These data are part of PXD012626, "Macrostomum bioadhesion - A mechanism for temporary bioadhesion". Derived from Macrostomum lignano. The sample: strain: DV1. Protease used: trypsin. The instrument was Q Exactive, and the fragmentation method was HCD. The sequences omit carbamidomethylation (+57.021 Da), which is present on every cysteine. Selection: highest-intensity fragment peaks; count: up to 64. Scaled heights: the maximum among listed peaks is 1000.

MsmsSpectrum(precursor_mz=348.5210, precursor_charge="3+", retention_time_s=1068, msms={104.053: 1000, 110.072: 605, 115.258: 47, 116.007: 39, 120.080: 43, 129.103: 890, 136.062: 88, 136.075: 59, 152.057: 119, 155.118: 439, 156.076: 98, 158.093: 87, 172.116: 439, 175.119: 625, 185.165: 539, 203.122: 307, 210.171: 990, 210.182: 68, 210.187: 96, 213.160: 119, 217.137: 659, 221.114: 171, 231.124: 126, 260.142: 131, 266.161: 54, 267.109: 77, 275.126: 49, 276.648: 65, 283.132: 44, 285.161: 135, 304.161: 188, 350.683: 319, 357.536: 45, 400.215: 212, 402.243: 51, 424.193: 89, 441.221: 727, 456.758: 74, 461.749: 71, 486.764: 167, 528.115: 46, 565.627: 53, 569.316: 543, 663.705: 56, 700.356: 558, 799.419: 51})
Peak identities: {"104.053": "imm. M", "110.072": "imm. H", "158.093": "y1-NH3", "175.119": "y1", "185.165": "int(LV-CO)", "213.160": "int(LV)", "217.137": "a2", "221.114": "y3 2+", "260.142": "int(MK)", "266.161": "int(KH)", "267.109": "int(HE)", "276.648": "y4-NH3 2+", "285.161": "y4 2+", "304.161": "y2", "350.683": "y5 2+", "400.215": "y6 2+", "424.193": "y3-NH3", "441.221": "y3", "456.758": "y7 2+", "569.316": "y4", "700.356": "y5", "799.419": "y6"}
Hits:
#1 MLVMKHER (99%)
Formula: C44H78N14O11S2; Calculated monoisotopic mass: 1042.5416 Da; Error: -0.4 ppm; Intensity explained: 61%; Bond coverage: 7 of 7; Stretches of unproven order: none